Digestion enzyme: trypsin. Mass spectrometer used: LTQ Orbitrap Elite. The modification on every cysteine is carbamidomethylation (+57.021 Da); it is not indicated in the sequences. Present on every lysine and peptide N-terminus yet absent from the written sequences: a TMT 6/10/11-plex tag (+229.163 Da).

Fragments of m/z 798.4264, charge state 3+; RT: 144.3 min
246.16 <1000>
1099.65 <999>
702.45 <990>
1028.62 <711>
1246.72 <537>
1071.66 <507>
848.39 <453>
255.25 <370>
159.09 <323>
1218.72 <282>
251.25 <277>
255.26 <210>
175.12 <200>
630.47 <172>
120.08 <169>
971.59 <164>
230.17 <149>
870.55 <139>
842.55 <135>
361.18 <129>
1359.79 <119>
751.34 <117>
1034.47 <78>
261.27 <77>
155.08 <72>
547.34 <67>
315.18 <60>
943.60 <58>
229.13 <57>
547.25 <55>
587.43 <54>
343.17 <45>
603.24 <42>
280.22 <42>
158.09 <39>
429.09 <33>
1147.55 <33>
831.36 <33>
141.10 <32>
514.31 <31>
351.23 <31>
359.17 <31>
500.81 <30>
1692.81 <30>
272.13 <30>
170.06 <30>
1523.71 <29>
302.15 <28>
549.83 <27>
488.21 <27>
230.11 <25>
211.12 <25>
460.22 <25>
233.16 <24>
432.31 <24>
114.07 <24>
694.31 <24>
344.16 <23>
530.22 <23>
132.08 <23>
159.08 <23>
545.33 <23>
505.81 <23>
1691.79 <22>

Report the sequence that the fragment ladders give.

The precursor is at m/z 798.4264, its charge is 3+, and its neutral mass is 2392.257 Da.

The y ions, taken from the C-terminus, build up from water plus a proton (19.018):
y1 175.12: +156.10 = R
y2 246.16: +71.04 = A
y3 361.18: +115.02 = a mass that would fit D
y? 547.25: +186.07 = a gap that may be W, or A + D, or E + G (this step gives no order)
y? 694.31: +147.06 = F
y? 751.34: +57.03 = G
y? 848.39: +97.05 = P
y? 1034.47: +186.08 = W
y? 1147.55: +113.08 = L/I
y? 1523.71: +376.16 = residues left unassigned
y? 1691.79: +168.08 = a gap that may be A + P (this step gives no order)
Going from the last y ion to the whole peptide (MH+): 701.47 = residues left unassigned

b series | from N-terminus | start H+ (1.007):
b1 587.43: +586.42 = K(+229.16) with the terminal +229.16
b2 702.45: +115.02 = D
b4 870.55: +168.10 = a gap that may be A + P (this step gives no order)
b5 971.59: +101.04 = T
b6 1028.62: +57.03 = G
b7 1099.65: +71.03 = A
b8 1246.72: +147.07 = F
b9 1359.79: +113.07 = L/I

That gives KD[168.10 Da]TGAFLWPGF[186.07 Da][115.02 Da]AR; these steps do not settle the rest. Leu and Ile weigh the same, so both are written L.

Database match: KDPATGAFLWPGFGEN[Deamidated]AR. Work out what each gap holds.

168.10: PA, 168.090 by calculation
186.07: GE, 186.064 by calculation
115.02: N[Deamidated], 115.027 by calculation
Peptide mass: 2392.258 Da (calculated).

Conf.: confident, 99%
What each peak is: 120.08 -> imm F; 155.08 -> int PG; 158.09 -> y1-NH3; 159.08 -> int TG; 159.09 -> imm W; 175.12 -> y1; 229.13 -> y2-NH3; 230.11 -> int ATG; 230.17 -> tag ion; 246.16 -> y2; 302.15 -> int PGF; 343.17 -> y3-H2O; 344.16 -> y3-NH3; 359.17 -> int PGFG; 361.18 -> y3; 488.21 -> int PGFGE; 505.81 -> b6-H2O^2; 530.22 -> y5-NH3; 547.25 -> y5; 587.43 -> b1; 603.24 -> int PGFGEN[Deamidated]; 694.31 -> y6; 702.45 -> b2; 751.34 -> y7; 831.36 -> y8-NH3; 842.55 -> a4; 848.39 -> y8; 870.55 -> b4; 943.60 -> a5; 971.59 -> b5; 1028.62 -> b6; 1034.47 -> y9; 1071.66 -> a7; 1099.65 -> b7; 1147.55 -> y10; 1218.72 -> a8; 1246.72 -> b8; 1359.79 -> b9; 1523.71 -> y14; 1691.79 -> y16; 1692.81 -> y16+i